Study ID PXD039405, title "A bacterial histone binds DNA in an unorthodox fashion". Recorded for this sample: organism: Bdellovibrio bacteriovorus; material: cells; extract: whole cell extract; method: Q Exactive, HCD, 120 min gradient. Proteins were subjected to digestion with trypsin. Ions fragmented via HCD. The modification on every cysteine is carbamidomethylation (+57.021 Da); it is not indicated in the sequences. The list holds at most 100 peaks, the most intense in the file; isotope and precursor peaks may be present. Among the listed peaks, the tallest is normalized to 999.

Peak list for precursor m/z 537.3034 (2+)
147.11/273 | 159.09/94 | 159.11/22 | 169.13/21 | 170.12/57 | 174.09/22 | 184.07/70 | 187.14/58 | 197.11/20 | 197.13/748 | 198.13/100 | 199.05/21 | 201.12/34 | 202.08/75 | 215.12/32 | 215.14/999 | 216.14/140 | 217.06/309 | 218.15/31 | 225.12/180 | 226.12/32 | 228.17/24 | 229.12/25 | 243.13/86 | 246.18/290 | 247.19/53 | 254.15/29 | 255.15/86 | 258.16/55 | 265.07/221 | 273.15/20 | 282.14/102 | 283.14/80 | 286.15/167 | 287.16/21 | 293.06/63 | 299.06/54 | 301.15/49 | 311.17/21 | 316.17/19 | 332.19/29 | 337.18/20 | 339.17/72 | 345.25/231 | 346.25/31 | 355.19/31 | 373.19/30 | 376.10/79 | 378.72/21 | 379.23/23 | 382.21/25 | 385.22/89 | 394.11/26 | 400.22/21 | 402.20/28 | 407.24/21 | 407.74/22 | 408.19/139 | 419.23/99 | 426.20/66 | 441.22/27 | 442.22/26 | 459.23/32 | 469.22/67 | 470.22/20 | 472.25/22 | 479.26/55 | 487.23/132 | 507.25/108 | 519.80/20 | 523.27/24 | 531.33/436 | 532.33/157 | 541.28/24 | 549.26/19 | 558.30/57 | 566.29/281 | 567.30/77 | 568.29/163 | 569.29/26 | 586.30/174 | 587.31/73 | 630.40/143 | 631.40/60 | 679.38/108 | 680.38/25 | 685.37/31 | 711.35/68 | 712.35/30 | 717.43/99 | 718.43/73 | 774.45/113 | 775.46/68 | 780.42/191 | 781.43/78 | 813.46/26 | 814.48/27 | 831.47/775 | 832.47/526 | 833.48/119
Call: EIGGSVWVVK
Estimated confidence: very high, 99%
Mods: none | Formula: C50H80N12O14 | Theoretical neutral mass: 1072.5917 Da | Precursor error: +0.5 ppm | Backbone bonds with an ion: 8 of 9 | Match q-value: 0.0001 | Protein: Succinate--CoA ligase [ADP-forming] subunit beta (sucC, Q6MGW1) | Organism: Bdellovibrio bacteriovorus | Stretches of unproven order: E1-I2
What each peak is:
147.11,y1 +K
246.18,y2 +V
345.25,y3 +V
531.33,y4 +W
630.40,y5 +V
717.43,y6 +S
774.45,y7 +G
831.47,y8 +G
243.13,b2 +EI
228.17,y2-H2O
378.72,y7-H2O²⁺
813.46,y8-H2O
407.24,y8-H2O²⁺
225.12,b2-H2O
282.14,b3-H2O
339.17,b4-H2O
426.20,b5-H2O
711.35,b7-H2O
215.14,a2
184.07,int. GGS-H2O
202.08,int. GGS
258.16,int. VW-CO
286.15,int. VW
301.15,int. GGSV
373.19,int. SVW
385.22,int. VWV
472.25,int. SVWV
159.09,imm(W)
216.14,a2+i
226.12,b2-H2O+i
247.19,y2+i
287.16,int. VW+i
346.25,y3+i
407.74,y8-H2O²⁺+i
532.33,y4+i
631.40,y5+i
712.35,b7-H2O+i
718.43,y6+i
775.46,y7+i
832.47,y8+i
833.48,y8+2i